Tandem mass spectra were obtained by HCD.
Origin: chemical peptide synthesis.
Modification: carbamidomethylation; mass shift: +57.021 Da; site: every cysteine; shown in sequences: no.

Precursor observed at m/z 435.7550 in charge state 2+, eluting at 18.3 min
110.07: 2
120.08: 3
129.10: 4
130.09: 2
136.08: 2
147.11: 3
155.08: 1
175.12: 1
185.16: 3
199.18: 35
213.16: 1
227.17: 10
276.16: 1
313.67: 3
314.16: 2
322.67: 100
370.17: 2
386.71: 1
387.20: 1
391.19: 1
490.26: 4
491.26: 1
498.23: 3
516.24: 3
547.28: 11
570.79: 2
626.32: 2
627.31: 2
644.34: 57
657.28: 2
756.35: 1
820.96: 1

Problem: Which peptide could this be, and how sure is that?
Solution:
- LLPGSQQK	99%

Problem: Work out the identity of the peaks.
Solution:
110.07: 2 unassigned
120.08: 3 unassigned
129.10: 4 y(1)-H2O
130.09: 2 y(1)-NH3
136.08: 2 unassigned
147.11: 3 y(1)
155.08: 1 int. PG
175.12: 1 unassigned
185.16: 3 unassigned
199.18: 35 a(2)
213.16: 1 unassigned
227.17: 10 b(2)
276.16: 1 unassigned
313.67: 3 y(6)-H2O++
314.16: 2 y(6)-NH3++
322.67: 100 y(6)++
370.17: 2 int. PGSQ
386.71: 1 unassigned
387.20: 1 unassigned
391.19: 1 unassigned
490.26: 4 y(4)
491.26: 1 unassigned
498.23: 3 int. PGSQQ
516.24: 3 unassigned
547.28: 11 y(5)
570.79: 2 unassigned
626.32: 2 y(6)-H2O
627.31: 2 y(6)-NH3
644.34: 57 y(6)
657.28: 2 unassigned
756.35: 1 unassigned
820.96: 1 unassigned